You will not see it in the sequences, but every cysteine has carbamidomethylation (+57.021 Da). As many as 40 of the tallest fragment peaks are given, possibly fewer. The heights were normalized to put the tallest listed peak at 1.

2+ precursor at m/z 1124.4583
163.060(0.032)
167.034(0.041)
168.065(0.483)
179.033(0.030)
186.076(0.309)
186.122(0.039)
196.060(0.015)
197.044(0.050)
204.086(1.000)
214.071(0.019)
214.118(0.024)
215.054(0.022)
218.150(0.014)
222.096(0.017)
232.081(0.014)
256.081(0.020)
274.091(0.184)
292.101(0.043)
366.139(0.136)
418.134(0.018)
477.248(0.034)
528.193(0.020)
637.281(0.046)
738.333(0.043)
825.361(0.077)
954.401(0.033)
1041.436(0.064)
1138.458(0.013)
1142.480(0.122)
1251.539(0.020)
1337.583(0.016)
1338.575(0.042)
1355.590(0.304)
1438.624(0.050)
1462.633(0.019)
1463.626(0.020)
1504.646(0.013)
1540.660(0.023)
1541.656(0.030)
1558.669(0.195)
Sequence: NVTSESTCCVAK with an N-glycan of about 892 Da, composition not settled (0.90)
Observed mass: 2246.902 Da
Interpreted peaks:
m/z 218.150: y2
m/z 477.248: y4
m/z 637.281: y5
m/z 738.333: y6
m/z 825.361: y7
m/z 954.401: y8
m/z 1041.436: y9
m/z 1142.480: y10
m/z 214.118: b2
m/z 1138.458: b10
m/z 186.122: a2
m/z 168.065: oxonium HexNAc-2H2O
m/z 186.076: oxonium HexNAc-H2O
m/z 204.086: oxonium HexNAc
m/z 366.139: oxonium HexHexNAc
m/z 528.193: oxonium Hex2HexNAc
m/z 1355.590: Y0
m/z 1558.669: Y1

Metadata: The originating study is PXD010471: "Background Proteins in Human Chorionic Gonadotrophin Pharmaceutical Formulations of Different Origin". The biological source of the sample is Homo sapiens. The digest was prepared with trypsin. Measured on Q Exactive (HCD).